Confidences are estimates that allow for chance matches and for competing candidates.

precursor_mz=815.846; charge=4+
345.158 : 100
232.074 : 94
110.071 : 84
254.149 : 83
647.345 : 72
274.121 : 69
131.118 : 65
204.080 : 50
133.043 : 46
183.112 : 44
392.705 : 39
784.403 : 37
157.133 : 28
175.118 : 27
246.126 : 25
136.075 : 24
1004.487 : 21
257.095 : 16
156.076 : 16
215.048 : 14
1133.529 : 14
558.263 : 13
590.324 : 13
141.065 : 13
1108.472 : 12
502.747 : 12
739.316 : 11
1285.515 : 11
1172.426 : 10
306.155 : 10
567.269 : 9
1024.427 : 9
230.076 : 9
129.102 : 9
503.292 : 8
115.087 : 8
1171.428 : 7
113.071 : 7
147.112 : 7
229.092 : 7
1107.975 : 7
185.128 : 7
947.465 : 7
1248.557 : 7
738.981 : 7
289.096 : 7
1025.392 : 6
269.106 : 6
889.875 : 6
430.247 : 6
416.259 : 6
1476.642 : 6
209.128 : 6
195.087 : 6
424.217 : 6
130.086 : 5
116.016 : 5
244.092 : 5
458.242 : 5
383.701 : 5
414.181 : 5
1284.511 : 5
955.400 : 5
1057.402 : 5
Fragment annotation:
| m/z | ion |
|---|---|
| 175.12 | y1 +R |
| 416.26 | y4 +GAL |
| 503.29 | y5 +S |
| 590.32 | y6 +S |
| 647.35 | y7 +G |
| 784.40 | y8 +H |
| 392.71 | y8^2 |
| 947.47 | y9 +Y |
| 1004.49 | y10 +G |
| 502.75 | y10^2 |
| 1133.53 | y11 +E |
| 567.27 | y11^2 |
| 1248.56 | y12 +D |
| 1476.64 | y14 +NN |
| 889.88 | y17^2 +C(cam)AA |
| 955.40 | y18^2 +M |
| 1107.98 | y21^2 +PAH |
| 738.98 | y21^3 |
| 274.12 | b2 +LC(cam) |
| 345.16 | b3 +A |
| 458.24 | b4 +L |
| 383.70 | y8-H2O^2 |
| 558.26 | y11-H2O^2 |
| 246.13 | a2 |
| 430.25 | a4 |
| 157.13 | internal AL-CO |
| 185.13 | internal AL |
| 195.09 | internal HG |
| 204.08 | internal C(cam)A-CO |
| 229.09 | internal NN |
| 230.08 | internal ND |
| 232.07 | internal C(cam)A |
| 244.09 | internal NE |
| 269.11 | internal HM |
| 289.10 | internal C(cam)AG |
| 306.16 | internal PAH |
| 110.07 | H immonium |
| 133.04 | C(cam) immonium |
| 136.08 | Y immonium |
| 739.32 | y21^3+i |
| 1108.47 | y21^2+i |
Proposed sequence: LC(cam)ALC(cam)AGGNEPAHMC(cam)AANNDEGYHGSSGALR
Confidence: secure, 99%
Modified residues: carbamidomethylation on C2, carbamidomethylation on C5 and carbamidomethylation on C15; Elemental formula: C130H202N44O47S4; Monoisotopic mass: 3259.3652 Da; Neutral mass: 3259.355 Da; Stretches of unproven order: L1-C2, C5-E10, P11-H13, C15-A17, G28-L30

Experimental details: The biological material was derived from Rattus norvegicus. Conditions of this sample: method: nanoLC-MS/MS, data-dependent acquisition, label-free. Protein cleavage by trypsin.